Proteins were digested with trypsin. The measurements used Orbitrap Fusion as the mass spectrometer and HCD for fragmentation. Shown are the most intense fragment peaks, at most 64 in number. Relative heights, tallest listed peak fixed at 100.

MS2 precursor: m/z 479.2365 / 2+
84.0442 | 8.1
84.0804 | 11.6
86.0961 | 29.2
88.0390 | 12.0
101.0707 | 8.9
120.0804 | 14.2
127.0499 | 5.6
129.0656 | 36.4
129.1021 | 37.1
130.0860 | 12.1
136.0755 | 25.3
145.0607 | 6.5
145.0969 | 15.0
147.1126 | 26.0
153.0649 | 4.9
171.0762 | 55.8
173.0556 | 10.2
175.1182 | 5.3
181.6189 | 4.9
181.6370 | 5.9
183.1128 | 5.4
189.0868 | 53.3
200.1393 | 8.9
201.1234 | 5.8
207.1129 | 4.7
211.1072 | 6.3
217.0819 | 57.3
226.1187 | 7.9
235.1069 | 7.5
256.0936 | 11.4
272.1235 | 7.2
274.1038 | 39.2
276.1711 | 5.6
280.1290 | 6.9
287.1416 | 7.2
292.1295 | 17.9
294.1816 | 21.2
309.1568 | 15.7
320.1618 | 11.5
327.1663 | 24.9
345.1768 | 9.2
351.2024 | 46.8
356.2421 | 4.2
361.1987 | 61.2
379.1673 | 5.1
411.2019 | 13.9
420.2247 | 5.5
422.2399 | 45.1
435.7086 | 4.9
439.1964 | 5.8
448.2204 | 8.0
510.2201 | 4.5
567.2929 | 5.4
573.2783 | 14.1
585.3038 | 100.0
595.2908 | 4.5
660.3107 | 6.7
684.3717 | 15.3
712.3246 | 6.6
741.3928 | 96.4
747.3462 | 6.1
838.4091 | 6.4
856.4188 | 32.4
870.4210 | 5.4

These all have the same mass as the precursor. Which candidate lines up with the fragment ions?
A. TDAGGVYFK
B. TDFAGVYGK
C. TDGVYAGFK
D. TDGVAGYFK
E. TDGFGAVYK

Pick C, TDGVYAGFK.

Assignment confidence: 0.99
Fragment assignments: imm. K-NH3 (84.0804) | imm. D (88.0390) | int(AG-CO) (101.0707) | imm. F (120.0804) | int(AG) (129.0656) | y1-H2O (129.1021) | y1-NH3 (130.0860) | imm. Y (136.0755) | int(DG-CO) (145.0607) | y1 (147.1126) | int(DG) (173.0556) | a2 (189.0868) | int(YA-CO) (207.1129) | b2 (217.0819) | int(YA) (235.1069) | b3-H2O (256.0936) | int(DGV) (272.1235) | b3 (274.1038) | y2-H2O (276.1711) | int(YAG) (292.1295) | y2 (294.1816) | int(GVY) (320.1618) | y3 (351.2024) | y4 (422.2399) | int(YAGF) (439.1964) | y5 (585.3038) | y6 (684.3717) | y7 (741.3928) | y8-H2O (838.4091) | y8 (856.4188)